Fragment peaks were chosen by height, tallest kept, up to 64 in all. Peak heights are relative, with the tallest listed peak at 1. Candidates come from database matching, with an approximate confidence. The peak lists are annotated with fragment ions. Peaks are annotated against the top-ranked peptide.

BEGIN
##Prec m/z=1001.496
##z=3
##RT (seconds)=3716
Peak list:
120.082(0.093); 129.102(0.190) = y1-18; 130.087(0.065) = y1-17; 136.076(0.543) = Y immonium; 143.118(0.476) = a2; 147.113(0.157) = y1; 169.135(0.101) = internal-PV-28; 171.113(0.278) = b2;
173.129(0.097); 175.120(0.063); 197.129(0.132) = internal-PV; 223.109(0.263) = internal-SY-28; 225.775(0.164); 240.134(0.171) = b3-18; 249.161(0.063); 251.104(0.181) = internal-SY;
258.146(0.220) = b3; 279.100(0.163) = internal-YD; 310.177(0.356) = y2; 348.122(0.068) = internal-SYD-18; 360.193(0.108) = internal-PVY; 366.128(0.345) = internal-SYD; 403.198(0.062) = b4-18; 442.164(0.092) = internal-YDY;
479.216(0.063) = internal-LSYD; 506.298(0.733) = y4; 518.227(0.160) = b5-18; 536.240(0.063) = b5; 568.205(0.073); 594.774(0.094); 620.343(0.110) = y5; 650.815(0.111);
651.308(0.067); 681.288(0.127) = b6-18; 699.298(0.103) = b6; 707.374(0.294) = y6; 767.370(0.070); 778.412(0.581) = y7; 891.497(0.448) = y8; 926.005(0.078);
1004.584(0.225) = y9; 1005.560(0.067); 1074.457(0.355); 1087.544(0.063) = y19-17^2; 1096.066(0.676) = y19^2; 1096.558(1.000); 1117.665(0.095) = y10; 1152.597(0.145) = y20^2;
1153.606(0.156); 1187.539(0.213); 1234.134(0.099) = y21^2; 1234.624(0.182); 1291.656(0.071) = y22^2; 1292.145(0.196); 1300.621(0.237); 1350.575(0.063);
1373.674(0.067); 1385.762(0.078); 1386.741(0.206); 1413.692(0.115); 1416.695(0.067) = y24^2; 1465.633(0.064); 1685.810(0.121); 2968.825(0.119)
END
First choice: GLSYDYLPEDRWSTSDLLIASNPVYK (very strong)
Modifications: none
Formula: C137H204N32O44
Monoisotopic mass: 3001.4709 Da
Bonds covered: 15 of 25
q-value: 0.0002
Species: Triticum aestivum
Observed mass: 3001.466 Da

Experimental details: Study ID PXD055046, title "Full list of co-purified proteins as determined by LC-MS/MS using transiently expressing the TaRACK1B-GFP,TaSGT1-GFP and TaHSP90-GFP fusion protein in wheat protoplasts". Material from Triticum aestivum was analysed. GFP-tagged wheat proteins TaRACK1B, TaSGT1 and TaHSP90 were transiently expressed in wheat protoplasts and immunoprecipitated to identify their co-purifying interacting proteins by LC-MS/MS. Each run holds the pull-down of one bait protein. Sample details: material: protoplasts; genotype: transient expression of TaSGT1-GFP; treatment: bait TaSGT1-GFP; time: 16 h after transfection; extract: immunoprecipitation eluate. Protease for the digest: trypsin. Dissociation method: HCD.